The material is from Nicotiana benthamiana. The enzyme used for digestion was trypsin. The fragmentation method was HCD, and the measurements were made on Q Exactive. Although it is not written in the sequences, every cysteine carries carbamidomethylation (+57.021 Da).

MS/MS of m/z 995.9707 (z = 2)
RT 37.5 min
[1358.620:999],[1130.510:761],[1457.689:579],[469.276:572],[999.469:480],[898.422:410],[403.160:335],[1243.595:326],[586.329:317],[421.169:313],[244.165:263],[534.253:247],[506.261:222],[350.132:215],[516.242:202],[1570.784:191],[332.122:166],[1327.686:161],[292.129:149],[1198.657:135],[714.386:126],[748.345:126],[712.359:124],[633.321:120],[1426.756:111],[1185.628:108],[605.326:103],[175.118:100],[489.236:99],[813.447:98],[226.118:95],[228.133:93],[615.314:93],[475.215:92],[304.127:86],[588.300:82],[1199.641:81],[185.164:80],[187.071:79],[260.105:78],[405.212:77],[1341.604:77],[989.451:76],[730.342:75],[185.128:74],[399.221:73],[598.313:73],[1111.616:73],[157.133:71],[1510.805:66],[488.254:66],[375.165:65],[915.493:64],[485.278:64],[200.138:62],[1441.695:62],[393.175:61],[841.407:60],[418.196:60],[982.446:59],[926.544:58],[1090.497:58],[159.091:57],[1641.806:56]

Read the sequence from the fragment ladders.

With m/z 995.9707 and charge 2+, the precursor has a neutral mass of 1989.927 Da.

y series, C-terminal end first, starting from the mass of water plus a proton (19.018):
y2 244.165: +225.147 = a gap that could be K + P
y4 469.276: +225.111 = a gap that could be P + Q
y5 598.313: +129.037 = E
y6 712.359: +114.046 = N
y7 841.407: +129.048 = E
y8 898.422: +57.015 = G
y9 999.469: +101.047 = T
y10 1130.510: +131.041 = M
y11 1243.595: +113.085 = L/I
y12 1358.620: +115.025 = D
y13 1457.689: +99.069 = V
y14 1570.784: +113.095 = L/I
y15 1641.806: +71.022 = A
Spacing between the final y ion and MH+: 349.13 = a gap that could be W + Y

b ladder, read from the N-terminal end, beginning with a proton (1.007):
b 187.071: +186.064 = a gap that could be W, or A + D, or E + G
b 350.132: +163.061 = Y
b 421.169: +71.037 = A
b 534.253: +113.084 = L/I
b 633.321: +99.068 = V
b 748.345: +115.024 = D

The steps fix <186.064>YALVDLMTGENE<225.111><225.147>, where a mass stands for residues that they leave open. L stands for leucine or isoleucine, which have the same mass.

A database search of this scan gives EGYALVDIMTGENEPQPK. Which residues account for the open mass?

- EG: calculated 186.064, observed 186.064
- PQ: calculated 225.111, observed 225.111
- PK: calculated 225.148, observed 225.147
Its calculated mass is 1989.935 Da, and the precursor gives 1989.927.

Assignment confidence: high, 99%
Assigned peaks: int AL-CO 157.133, int AL 185.128, b2 187.071, int PQ 226.118, y2 244.165, int GYA 292.129, b3-H2O 332.122, b3 350.132, a4 393.175, int ALVD 399.221, b4-H2O 403.160, int GYAL 405.212, b4 421.169, y4 469.276, a5 506.261, b5-H2O 516.242, b5 534.253, y5 598.313, a6 605.326, b6-H2O 615.314, b6 633.321, y6 712.359, b7-H2O 730.342, b7 748.345, y7 841.407, y8 898.422, y9-NH3 982.446, y9 999.469, y10 1130.510, y11 1243.595, y12-NH3 1341.604, y12 1358.620, y13 1457.689, y14 1570.784, y15 1641.806